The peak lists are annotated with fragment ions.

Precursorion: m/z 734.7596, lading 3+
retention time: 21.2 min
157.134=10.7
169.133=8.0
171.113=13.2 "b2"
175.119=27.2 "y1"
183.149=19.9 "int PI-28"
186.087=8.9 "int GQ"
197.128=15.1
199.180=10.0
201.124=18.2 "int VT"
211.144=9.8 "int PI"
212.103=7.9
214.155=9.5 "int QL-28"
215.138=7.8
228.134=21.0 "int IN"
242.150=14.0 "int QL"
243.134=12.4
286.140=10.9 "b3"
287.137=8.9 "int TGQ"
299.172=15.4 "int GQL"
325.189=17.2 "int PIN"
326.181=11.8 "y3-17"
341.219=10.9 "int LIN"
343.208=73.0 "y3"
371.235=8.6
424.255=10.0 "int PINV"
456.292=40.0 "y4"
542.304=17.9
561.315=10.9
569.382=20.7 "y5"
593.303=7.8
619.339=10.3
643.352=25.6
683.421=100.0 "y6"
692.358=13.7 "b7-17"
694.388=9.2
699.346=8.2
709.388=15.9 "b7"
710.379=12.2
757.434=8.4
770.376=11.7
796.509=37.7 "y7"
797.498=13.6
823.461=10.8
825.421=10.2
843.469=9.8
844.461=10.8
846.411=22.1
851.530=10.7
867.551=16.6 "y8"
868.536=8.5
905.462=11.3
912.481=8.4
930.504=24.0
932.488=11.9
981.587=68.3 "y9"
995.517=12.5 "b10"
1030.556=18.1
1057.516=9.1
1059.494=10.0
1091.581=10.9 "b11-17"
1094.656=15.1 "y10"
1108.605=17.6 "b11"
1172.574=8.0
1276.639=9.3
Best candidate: GIDPINVTGQLINAINLIPAR
Match confidence: firm
Other contenders: none in contention
Mods: none
Molecular formula: C98H168N28O29
Calculated monoisotopic mass: 2201.2532 Da
Explained intensity: 62%
Cleavages seen: 13 of 20
Residues whose order the peaks leave open: G1-I2, P4-V7, T8-Q10, P19-A20

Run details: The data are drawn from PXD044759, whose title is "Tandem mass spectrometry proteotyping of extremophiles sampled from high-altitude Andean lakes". Experimental condition: organism: unclassified Chromatiaceae bacterium; strain: isolate SS13; material: cells. The digesting enzyme was trypsin. Spectrometer: Q Exactive HF.